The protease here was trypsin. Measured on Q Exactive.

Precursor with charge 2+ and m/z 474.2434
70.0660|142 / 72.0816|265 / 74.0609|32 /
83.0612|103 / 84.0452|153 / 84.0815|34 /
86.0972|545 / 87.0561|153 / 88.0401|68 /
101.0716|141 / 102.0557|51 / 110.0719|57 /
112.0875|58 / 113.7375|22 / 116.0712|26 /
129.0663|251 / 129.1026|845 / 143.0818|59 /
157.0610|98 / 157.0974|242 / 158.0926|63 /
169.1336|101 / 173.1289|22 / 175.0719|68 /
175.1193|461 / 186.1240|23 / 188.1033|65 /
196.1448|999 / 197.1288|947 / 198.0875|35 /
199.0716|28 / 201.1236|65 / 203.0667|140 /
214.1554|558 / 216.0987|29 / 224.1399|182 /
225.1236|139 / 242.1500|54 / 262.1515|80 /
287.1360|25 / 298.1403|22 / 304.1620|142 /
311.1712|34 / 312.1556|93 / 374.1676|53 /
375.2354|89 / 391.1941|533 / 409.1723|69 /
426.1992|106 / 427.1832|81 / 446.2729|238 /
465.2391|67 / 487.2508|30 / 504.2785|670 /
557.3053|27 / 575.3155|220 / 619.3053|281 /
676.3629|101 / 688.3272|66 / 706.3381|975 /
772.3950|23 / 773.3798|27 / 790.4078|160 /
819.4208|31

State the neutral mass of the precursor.
The expression (m/z − 1.00728) × 2 evaluates to 946.472 Da.

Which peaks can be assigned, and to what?
imm(E-H2O) 84.05, imm(L/I) 86.10, imm(D) 88.04, a1 101.07, imm(E) 102.06, imm(R-NH3) 112.09, y1-NH3 158.09, int(IS-CO) 173.13, int(SD-CO) 175.07, y1 175.12, int(IS) 201.12, int(SD) 203.07, a2 214.16, b2-H2O 224.14, b2-NH3 225.12, b2 242.15, y2-NH3 287.14, y2 304.16, b3-H2O 311.17, b3-NH3 312.16, y3-NH3 374.17, y3 391.19, b4-H2O 426.20, b4-NH3 427.18, parent-H2O 2+ 465.24, y4-NH3 487.25, y4 504.28, y5 619.31, y6-H2O 688.33, y6 706.34, y7 819.42

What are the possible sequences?
QISDLSER
ID confidence: almost certain, 99%

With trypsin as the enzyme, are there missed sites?
No missed sites.

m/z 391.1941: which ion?
Assignment for m/z 391.1941: y3, i.e. the last 3 residues (SER), charge 1+.

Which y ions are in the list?
y1, y2, y3, y4, y5, y6 and y7.

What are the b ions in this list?
b2.